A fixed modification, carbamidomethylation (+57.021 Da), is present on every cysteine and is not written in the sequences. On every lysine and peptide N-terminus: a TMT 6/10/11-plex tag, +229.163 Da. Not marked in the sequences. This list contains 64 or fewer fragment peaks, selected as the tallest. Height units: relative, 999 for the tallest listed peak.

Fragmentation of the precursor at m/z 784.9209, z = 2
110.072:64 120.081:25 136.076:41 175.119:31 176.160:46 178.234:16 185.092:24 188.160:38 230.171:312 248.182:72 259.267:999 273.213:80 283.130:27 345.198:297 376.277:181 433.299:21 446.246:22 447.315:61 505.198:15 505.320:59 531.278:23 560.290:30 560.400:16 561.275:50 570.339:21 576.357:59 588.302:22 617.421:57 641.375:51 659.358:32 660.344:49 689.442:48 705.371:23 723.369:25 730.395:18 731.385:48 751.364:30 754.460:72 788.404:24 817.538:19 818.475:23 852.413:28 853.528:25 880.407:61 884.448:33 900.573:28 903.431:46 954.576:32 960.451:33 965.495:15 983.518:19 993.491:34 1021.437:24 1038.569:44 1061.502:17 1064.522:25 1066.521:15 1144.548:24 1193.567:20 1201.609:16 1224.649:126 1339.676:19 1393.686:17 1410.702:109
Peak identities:
- immonium Y, 136.08
- tag ion, 230.17
- b1, 345.20
- y1, 376.28
- y2, 505.32
- b2, 531.28
- y3, 576.36
- b3, 588.30
- y4, 689.44
- a4, 723.37
- b4, 751.36
- a5, 852.41
- b5, 880.41
- a6, 965.50
- b6, 993.49
- y7, 1038.57
- b7, 1064.52
- b8, 1193.57
- y8, 1224.65
Leading candidate: N(+0.98)WGYELAEK
How sure: almost certain, 99%
Mods: deamidation on N1
Formula: C67[13C]8H111N13[15N]2O21
Theoretical neutral mass: 1567.8288 Da
Intensity explained: 36%
Backbone bonds with an ion: 8 of 8
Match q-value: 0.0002
Protein: Isocitrate dehydrogenase [NADP] (icd, P39126)
Residues: 234-242
Protein's organism: Bacillus subtilis

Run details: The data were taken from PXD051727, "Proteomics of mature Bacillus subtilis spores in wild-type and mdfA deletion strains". The analysed material came from Bacillus subtilis PY79. Sample details: strain: PY79; material: mature spores; extract: high pH reversed-phase peptide fraction; fraction: 3. Proteolysis: trypsin. The experiment used Orbitrap Fusion as its mass spectrometer.